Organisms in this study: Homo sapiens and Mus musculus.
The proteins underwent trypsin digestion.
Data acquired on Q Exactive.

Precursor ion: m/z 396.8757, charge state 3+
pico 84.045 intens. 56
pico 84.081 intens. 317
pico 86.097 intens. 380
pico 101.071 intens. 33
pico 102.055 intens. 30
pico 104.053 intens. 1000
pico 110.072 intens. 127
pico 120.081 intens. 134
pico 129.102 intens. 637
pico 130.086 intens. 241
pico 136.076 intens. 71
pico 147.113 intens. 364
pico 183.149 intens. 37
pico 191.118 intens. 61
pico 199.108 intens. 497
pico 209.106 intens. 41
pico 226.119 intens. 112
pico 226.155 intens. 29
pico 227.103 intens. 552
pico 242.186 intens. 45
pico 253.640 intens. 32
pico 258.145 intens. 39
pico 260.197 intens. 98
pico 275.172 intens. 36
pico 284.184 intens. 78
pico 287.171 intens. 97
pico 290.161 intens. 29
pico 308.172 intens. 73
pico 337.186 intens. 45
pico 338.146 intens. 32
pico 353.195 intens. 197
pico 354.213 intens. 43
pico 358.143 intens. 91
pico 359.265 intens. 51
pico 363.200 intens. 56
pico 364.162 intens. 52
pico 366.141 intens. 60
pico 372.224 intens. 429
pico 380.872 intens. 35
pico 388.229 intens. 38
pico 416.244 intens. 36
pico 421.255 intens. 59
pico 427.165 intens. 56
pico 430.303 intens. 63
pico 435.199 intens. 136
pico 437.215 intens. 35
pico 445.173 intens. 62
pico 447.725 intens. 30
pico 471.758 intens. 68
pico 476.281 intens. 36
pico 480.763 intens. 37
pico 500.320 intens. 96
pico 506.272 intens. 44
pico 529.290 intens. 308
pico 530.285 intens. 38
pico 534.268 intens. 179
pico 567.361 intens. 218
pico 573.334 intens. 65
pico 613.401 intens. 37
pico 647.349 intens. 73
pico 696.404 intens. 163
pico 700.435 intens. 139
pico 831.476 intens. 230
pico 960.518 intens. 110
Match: MPEMSIKPQK
Posterior probability: 99%
Alternatives: none in contention
PTMs: none
Formula: C51H89N13O15S2
Backbone bonds with an ion: 9 of 9
Organism: Homo sapiens
Precursor neutral mass: 1187.605 Da
Residues whose order the peaks leave open: none
What each peak is: 147.113 (y1), 275.172 (y2), 372.224 (y3), 500.320 (y4), 613.401 (y5), 700.435 (y6), 831.476 (y7), 416.244 (y7(2+)), 960.518 (y8), 480.763 (y8(2+)), 529.290 (y9(2+)), 353.195 (y9(3+)), 358.143 (b3), 129.102 (y1-H2O), 130.086 (y1-NH3), 258.145 (y2-NH3), 354.213 (y3-H2O), 471.758 (y8-H2O(2+)), 199.108 (PE-CO internal), 226.119 (PQ internal), 226.155 (KP internal), 227.103 (PE internal), 242.186 (IK internal), 445.173 (PEMS internal), 84.045 (immonium E-H2O), 84.081 (immonium K-NH3), 86.097 (immonium L/I), 101.071 (immonium Q), 102.055 (immonium E), 104.053 (immonium M)